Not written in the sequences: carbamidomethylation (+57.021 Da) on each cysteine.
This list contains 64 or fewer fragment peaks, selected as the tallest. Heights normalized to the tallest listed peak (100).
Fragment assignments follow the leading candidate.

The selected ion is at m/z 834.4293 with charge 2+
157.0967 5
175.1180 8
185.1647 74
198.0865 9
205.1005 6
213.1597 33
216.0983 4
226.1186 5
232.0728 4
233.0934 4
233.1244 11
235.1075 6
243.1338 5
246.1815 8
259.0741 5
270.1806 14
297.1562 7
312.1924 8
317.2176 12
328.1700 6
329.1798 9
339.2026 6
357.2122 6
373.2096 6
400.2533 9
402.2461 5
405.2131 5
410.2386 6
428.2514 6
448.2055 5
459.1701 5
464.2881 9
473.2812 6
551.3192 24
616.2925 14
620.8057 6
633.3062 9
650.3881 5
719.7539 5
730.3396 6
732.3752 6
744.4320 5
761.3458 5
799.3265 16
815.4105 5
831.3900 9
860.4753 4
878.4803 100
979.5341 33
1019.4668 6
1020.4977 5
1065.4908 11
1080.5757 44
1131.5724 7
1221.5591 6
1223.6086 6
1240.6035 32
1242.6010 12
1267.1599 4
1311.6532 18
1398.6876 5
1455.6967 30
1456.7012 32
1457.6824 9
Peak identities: internal VG (157.0967) | a2 (185.1647) | internal GSA-18 (198.0865) | b2 (213.1597) | internal GSA (216.0983) | internal AC (232.0728) | internal SF (235.1075) | y2 (246.1815) | b3 (270.1806) | y3 (317.2176) | internal PMV (328.1700) | b4-18 (339.2026) | b4 (357.2122) | a5 (400.2533) | internal VSFA (405.2131) | b5-18 (410.2386) | b5 (428.2514) | y4 (464.2881) | y5 (551.3192) | y11^2 (620.8057) | internal PMVSFA (633.3062) | y6 (650.3881) | y8-18 (860.4753) | y8 (878.4803) | y9 (979.5341) | y10 (1080.5757) | y11 (1240.6035) | y12 (1311.6532) | y13 (1398.6876) | y14 (1455.6967) | y14 13C (1456.7012)
Interpretation: LVGSACTTPMVSFAVK
Confidence in the match: very high, 99%
PTMs: only the fixed ones | Calculated mass: 1666.8422 Da | Error: +1.1 ppm | Bonds covered: 12 of 15 | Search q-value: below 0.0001

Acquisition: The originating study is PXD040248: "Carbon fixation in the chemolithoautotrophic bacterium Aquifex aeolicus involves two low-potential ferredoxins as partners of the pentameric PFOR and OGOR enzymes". The specimen is from Aquifex aeolicus. Experimental condition: strain: VF5; material: cells; medium: SME mineral medium with thiosulfate under H2/CO2; time: late exponential phase; extract: total protein extract (5% SDS), S-Trap digestion. The sample was digested using trypsin. Acquisition: HCD on Q Exactive.